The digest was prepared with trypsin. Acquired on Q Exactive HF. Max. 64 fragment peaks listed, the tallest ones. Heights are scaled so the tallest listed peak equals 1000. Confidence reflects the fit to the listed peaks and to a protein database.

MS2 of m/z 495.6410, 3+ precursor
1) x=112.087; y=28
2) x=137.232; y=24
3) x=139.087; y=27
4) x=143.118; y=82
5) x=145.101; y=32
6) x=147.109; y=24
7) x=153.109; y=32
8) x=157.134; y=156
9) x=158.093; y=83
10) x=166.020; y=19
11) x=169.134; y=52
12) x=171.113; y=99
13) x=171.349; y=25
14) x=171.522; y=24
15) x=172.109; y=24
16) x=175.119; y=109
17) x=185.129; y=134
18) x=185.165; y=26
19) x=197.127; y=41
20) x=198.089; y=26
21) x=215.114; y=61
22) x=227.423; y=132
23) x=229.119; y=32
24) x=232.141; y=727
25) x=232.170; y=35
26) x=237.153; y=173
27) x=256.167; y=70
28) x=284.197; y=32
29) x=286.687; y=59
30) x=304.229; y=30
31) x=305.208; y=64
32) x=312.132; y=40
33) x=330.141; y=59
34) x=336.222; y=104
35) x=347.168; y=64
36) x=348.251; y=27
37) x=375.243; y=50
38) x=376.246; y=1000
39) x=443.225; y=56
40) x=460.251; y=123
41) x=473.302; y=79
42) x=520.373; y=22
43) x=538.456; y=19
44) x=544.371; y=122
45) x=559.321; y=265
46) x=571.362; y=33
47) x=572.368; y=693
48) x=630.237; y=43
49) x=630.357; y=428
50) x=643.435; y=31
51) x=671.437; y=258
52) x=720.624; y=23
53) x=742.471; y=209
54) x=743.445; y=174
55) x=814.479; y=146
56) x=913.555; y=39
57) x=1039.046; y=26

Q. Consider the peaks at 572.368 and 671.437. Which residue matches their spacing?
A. A residue mass of 99.068, that of valine (V), matches the observed gap of 99.069.

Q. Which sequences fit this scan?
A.
* (+304.21)-APVVAIAVLDGR (near certain, 99%)

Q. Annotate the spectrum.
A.
112.087	R-NH3 immonium
143.118	int(VA-CO)
157.134	int(AI-CO)
158.093	y1-NH3
169.134	int(PV-CO)
171.113	int(VA)
175.119	y1
185.129	int(AI)
197.127	int(PV)
215.114	y2-NH3
229.119	int(LD)
232.141	y2
256.167	int(AIA)
284.197	int(VAI)
330.141	y3-NH3
347.168	y3
348.251	a1
376.246	b1
443.225	y4-NH3
460.251	y4
473.302	b2
544.371	a3
559.321	y5
572.368	b3
630.357	y6
671.437	b4
742.471	b5
743.445	y7
814.479	y8
913.555	y9